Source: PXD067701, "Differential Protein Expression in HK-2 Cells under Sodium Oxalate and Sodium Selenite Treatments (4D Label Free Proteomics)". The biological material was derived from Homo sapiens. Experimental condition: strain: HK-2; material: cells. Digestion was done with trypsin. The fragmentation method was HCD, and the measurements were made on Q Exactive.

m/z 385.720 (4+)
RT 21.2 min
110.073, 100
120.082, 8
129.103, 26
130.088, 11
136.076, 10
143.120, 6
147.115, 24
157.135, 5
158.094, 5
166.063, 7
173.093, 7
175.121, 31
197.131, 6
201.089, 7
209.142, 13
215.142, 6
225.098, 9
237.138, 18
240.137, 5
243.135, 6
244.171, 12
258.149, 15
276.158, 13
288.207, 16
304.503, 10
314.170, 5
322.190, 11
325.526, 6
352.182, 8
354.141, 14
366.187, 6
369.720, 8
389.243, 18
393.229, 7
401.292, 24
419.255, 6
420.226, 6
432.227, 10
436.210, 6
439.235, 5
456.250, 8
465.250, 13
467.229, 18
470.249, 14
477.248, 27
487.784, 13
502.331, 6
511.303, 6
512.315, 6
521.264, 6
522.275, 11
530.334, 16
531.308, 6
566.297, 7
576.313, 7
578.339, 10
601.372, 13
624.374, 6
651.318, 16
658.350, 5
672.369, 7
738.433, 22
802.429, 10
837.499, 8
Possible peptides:
#1 HSELVHVHAELLR (prob. 0.99)
PTMs: none; Formula: C68H110N22O19; Calculated mass: 1538.8318 Da; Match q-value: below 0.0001; Order not shown by the fragments: H1-S2
Explained peaks:
ion	m/z
H immonium	110.073
y1-NH3	158.094
internal-AE-CO	173.093
y1	175.121
internal-AE	201.089
internal-VH-CO	209.142
internal-EL-CO	215.142
b2	225.098
internal-VH	237.138
internal-EL	243.135
y2	288.207
y8 3+	325.526
b6 2+	352.182
b3	354.141
y6 2+	369.720
y3	401.292
y7 2+	419.255
a4	439.235
b4	467.229
b8 2+	470.249
y8 2+	487.784
y4	530.334
b5	566.297
y5	601.372
y6	738.433
b7	802.429
y7	837.499